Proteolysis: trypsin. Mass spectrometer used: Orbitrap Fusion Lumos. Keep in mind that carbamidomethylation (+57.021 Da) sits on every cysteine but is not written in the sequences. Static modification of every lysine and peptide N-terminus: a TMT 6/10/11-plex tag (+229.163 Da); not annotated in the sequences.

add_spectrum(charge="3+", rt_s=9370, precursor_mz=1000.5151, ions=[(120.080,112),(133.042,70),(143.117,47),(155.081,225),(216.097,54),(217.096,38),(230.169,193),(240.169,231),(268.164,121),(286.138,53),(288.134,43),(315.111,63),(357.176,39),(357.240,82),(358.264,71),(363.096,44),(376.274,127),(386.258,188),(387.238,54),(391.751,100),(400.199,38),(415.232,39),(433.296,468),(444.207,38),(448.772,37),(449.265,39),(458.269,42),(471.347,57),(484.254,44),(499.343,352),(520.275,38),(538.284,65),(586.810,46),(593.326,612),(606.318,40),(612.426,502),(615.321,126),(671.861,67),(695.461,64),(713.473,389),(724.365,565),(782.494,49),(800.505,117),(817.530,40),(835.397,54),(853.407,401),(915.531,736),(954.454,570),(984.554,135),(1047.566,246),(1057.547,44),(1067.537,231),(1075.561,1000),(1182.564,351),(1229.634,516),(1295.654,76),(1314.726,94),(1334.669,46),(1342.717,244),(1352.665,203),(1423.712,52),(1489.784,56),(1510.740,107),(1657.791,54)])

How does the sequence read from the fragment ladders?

In neutral form, the 3+ precursor at m/z 1000.5151 has a mass of 2998.523 Da.

From a start of water plus a proton (19.018), the y ions read from the C-terminal end:
y1 376.274: +357.256 = K(+229.16)
y2 433.296: +57.022 = G
y3 593.326: +160.030 = C(+57.02)
y4 724.365: +131.039 = M
y5 853.407: +129.042 = E
y6 954.454: +101.047 = T
y7 1067.537: +113.083 = L/I
y8 1182.564: +115.027 = D
y9 1295.654: +113.090 = L/I
y10 1352.665: +57.011 = G
y11 1423.712: +71.047 = A
y12 1510.740: +87.028 = S
y13 1657.791: +147.051 = F
Interval from the last y ion to the full peptide (MH+): 1341.74 = a gap that this step does not resolve

With a proton (1.007) as the starting point, the b ladder from the N-terminus reads:
b? 386.258: +385.251 = a mass that would fit R, or G + V, after taking off the terminal +229.16
b? 499.343: +113.085 = L/I
b? 612.426: +113.083 = L/I
b? 713.473: +101.047 = T
b? 800.505: +87.032 = S
b? 915.531: +115.026 = D
b? 1075.561: +160.030 = C(+57.02)
b? 1229.634: +154.073 = a mass that would fit G + P
b? 1342.717: +113.083 = L/I
b? 1489.784: +147.067 = F

These steps get as far as (385.251 Da)LLTSDC(154.073 Da)LFSAGLDLTEMCGK, leaving the gaps open. L stands for leucine or isoleucine, which have the same mass.

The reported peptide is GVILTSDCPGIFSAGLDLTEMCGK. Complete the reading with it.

Gap 385.251 -> (tmt)-GV (385.253)
Gap 154.073 -> PG (154.074)
Total: 2998.522 Da calculated, 2998.523 Da from the precursor.

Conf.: 0.99
Peaks accounted for: 1075.561 (b8) | 915.531 (b7) | 593.326 (y3) | 954.454 (y6) | 724.365 (y4) | 1229.634 (b10) | 612.426 (b4) | 433.296 (y2) | 853.407 (y5) | 713.473 (b5) | 499.343 (b3) | 1182.564 (y8) | 1047.566 (a8) | 1342.717 (b11) | 1067.537 (y7) | 155.081 (int. PG) | 1352.665 (y10) | 230.169 (intact tag) | 386.258 (b2) | 376.274 (y1) | 268.164 (int. PGI) | 800.505 (b6) | 120.080 (immonium F) | 1510.740 (y12) | 1314.726 (a11) | 1295.654 (y9) | 358.264 (a2) | 133.042 (immonium C(cam)) | 695.461 (b5-H2O) | 315.111 (int. CPG) | 471.347 (a3) | 1489.784 (b12) | 835.397 (y5-H2O) | 1657.791 (y13) | 216.097 (int. SAG) | 286.138 (int. GLD) | 1423.712 (y11) | 782.494 (b6-H2O) | 1334.669 (y10-H2O) | 1057.547 (b8-H2O) | 363.096 (int. SDC) | 357.176 (int. AGLD) | 415.232 (int. PGIF)